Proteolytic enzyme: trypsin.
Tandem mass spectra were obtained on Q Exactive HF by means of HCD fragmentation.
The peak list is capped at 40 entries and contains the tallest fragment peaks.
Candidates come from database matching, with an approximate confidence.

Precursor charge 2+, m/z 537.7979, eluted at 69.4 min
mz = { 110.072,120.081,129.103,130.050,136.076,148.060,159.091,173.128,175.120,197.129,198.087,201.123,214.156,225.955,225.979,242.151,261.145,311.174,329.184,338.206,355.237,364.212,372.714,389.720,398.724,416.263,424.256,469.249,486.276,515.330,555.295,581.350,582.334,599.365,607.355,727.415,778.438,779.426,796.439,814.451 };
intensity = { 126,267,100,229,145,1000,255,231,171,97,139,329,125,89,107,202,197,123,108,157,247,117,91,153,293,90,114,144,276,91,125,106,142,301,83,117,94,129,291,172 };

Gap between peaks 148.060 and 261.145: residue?
A gap of 113.085 fits leucine or isoleucine (L/I), residue mass 113.084.

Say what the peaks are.
130.05: y1-18
148.06: y1
173.13: int(SL-28)
201.12: int(SL)
214.16: a2
242.15: b2
261.15: y2
311.17: int(LQS-18)
329.18: int(LQS)
338.21: b3-17
355.24: b3
469.25: b4-17
486.28: b4
581.35: b5-18
582.33: b5-17
599.37: b5
727.42: b6
796.44: b7-18
814.45: b7

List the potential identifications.
QLLMLQSLE (confidence 99%)